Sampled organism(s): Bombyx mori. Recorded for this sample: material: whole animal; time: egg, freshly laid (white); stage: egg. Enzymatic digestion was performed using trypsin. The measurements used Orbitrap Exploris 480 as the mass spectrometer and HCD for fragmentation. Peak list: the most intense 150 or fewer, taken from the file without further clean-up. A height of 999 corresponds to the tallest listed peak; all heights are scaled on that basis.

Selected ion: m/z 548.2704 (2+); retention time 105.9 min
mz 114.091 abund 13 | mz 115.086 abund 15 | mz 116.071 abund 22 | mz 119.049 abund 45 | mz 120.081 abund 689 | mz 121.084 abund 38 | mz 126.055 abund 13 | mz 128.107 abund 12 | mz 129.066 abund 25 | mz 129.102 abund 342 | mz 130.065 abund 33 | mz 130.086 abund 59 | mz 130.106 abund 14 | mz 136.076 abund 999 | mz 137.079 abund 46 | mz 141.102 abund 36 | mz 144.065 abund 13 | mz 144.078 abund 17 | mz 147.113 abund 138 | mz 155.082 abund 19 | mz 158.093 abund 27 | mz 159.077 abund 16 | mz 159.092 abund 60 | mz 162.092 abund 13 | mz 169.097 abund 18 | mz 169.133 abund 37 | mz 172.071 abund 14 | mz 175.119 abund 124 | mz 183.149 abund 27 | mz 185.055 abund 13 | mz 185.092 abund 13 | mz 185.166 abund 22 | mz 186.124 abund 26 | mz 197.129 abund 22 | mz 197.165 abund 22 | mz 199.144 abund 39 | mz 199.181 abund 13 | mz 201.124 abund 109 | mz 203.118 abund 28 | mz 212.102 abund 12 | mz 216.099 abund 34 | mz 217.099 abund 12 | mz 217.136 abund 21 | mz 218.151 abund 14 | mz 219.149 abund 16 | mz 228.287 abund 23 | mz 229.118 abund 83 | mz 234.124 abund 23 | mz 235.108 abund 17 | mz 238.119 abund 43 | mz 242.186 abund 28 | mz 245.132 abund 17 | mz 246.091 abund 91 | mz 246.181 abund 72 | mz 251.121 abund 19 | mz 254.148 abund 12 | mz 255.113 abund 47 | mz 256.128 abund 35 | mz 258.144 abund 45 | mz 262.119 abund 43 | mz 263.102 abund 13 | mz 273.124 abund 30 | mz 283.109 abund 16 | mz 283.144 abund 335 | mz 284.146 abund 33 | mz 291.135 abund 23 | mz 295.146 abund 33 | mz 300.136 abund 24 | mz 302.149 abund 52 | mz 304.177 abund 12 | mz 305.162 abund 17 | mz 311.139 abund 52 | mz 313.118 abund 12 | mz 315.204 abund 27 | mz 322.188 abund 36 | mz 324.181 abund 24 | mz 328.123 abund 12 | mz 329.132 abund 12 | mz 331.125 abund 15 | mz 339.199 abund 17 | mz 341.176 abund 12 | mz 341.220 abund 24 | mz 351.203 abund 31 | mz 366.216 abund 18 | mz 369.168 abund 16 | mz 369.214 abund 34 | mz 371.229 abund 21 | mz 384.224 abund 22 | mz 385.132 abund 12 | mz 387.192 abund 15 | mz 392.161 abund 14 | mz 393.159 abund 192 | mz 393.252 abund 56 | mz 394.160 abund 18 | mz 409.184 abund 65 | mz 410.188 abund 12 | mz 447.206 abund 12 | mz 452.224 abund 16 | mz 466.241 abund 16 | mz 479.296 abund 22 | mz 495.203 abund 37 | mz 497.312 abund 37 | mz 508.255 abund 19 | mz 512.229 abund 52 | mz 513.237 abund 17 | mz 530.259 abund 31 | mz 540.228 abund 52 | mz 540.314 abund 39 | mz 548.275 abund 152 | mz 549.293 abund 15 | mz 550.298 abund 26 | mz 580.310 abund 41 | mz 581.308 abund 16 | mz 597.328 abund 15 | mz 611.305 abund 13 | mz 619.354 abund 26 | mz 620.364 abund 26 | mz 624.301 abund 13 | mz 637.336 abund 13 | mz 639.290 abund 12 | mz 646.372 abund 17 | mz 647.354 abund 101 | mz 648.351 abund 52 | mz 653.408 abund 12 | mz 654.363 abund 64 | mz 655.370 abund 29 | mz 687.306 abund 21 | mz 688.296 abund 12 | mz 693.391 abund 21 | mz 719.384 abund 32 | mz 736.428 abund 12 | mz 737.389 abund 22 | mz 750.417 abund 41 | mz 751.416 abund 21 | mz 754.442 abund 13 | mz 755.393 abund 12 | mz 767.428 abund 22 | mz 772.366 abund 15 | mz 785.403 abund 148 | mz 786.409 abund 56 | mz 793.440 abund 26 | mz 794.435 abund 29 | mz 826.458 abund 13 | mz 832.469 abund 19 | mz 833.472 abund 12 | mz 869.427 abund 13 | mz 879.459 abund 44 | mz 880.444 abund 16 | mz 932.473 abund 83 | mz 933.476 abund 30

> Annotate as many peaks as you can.
147.113	y1
246.181	y2
393.252	y3
540.314	y4
654.363	y5
785.403	y6
932.473	y7
311.139	b2
129.102	y1-H2O
130.086	y1-NH3
637.336	y5-NH3
283.144	a2
234.124	int. NF-CO
246.091	int. MN
262.119	int. NF
295.146	int. FF
393.159	int. FMN
508.255	int. NFFV
540.228	int. FMNF
120.081	imm(F)
136.076	imm(Y)
121.084	imm(F) isotope
130.106	y1-H2O isotope
137.079	imm(Y) isotope
284.146	a2 isotope
394.160	int. FMN isotope
655.370	y5 isotope
786.409	y6 isotope
933.476	y7 isotope

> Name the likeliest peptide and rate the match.
1. YFMNFFVK: 99%

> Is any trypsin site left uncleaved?
None present.